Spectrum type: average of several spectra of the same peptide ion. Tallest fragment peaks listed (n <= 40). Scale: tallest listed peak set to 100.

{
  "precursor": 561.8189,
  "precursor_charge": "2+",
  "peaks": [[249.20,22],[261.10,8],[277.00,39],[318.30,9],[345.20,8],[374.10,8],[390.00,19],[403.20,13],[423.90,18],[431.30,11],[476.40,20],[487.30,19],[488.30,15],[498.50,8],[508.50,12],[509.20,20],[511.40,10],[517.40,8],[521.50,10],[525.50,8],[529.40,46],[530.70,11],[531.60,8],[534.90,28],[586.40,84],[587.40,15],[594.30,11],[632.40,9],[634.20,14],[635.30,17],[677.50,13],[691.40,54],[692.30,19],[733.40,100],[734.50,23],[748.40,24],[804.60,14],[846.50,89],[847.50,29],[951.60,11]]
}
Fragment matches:
529.40,y5
586.40,y6 +G
733.40,y7 +F
846.50,y8 +L
423.90,y8^2
277.00,b2 +IY
594.30,b5 +LFG
691.40,b6 +P
748.40,b7 +G
249.20,a2
587.40,y6+i
692.30,b6+i
734.50,y7+i
847.50,y8+i
Hits:
1. IYLFGPGSIR | 0.99
Modifications: none | Molecular formula: C54H83N13O13 | Monoisotopic mass: 1121.6233 Da | Share of listed intensity explained: 63% | Cleavages seen: 6 of 9 | Source protein: Peptidase M20 domain-containing protein C757.05c (SPCC757.05c, O74916) | Position in protein: 361-370 | Species: Schizosaccharomyces pombe | Residues the ladder does not order: I1-Y2, S8-R10

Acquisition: Sample from Schizosaccharomyces pombe. MS2 fragmentation method: CID. Fragment tolerance: 0.5 m/z.